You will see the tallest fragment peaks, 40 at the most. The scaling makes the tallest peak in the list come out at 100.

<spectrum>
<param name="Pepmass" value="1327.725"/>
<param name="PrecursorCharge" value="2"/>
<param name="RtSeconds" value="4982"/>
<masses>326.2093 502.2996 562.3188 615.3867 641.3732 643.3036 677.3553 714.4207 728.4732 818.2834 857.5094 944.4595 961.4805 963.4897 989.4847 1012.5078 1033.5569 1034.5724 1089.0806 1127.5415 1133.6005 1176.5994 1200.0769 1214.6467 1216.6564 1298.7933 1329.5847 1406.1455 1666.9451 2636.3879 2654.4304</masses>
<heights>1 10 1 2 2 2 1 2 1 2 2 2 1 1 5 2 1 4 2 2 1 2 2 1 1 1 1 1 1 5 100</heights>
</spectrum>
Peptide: ILYAESPTNPGVDVIDLELLGNIAK - fairly high
Formula: C120H196N28O39
Bond coverage: 7 of 24
Precursor neutral mass: 2653.435 Da
Identified fragments: 502.2996 y5, 615.3867 y6, 728.4732 y7, 857.5094 y8, 1214.6467 y23²⁺, 677.3553 b6, 989.4847 b9, 1089.0806 y21-NH3²⁺, 2654.4304 parent

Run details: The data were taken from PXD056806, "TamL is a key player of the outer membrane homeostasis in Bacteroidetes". Derived from Flavobacterium johnsoniae. Digestion was done with trypsin. Analysis was carried out on timsTOF Pro.